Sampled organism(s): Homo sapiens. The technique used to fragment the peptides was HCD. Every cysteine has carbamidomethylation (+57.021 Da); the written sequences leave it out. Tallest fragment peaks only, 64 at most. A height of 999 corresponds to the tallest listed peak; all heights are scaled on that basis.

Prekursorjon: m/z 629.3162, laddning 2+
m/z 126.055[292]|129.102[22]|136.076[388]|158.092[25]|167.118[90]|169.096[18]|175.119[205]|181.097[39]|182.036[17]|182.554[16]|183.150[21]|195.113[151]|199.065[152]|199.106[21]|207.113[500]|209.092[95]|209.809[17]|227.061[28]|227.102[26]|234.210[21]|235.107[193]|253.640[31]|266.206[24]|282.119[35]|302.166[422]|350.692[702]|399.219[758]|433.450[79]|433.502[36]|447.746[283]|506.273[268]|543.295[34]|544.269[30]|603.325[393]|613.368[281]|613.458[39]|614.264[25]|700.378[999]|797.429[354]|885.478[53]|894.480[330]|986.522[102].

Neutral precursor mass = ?
In daltons, 1256.618, from (m/z − 1.00728) × 2.

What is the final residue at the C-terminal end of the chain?
Arginine, symbol R.

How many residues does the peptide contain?
The peptide is 11 residues long.

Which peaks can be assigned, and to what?
y1 +R 175.12, y4 +PAY 506.27, y5 +P 603.33, y5²⁺ 302.17, y6 +P 700.38, y6²⁺ 350.69, y7 +P 797.43, y7²⁺ 399.22, y8 +P 894.48, y8²⁺ 447.75, b2 +AY 235.11, y1-NH3 158.09, a2 207.11, PP-CO internal 167.12, PA internal 169.10, PP internal 195.11, EP-CO internal 199.11, EP-H2O internal 209.09, EP internal 227.10, Imm-Y 136.08

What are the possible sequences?
1. AYEPPPPPAYR [0.99]

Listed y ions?
y1, y4, y5, y6, y7 and y8.

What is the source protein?
Thyroid receptor-interacting protein 6 (TRIP6, Q15654), residues 122 to 132.

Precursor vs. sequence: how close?
Since the calculated m/z is 629.3168, the error works out to -0.9 ppm.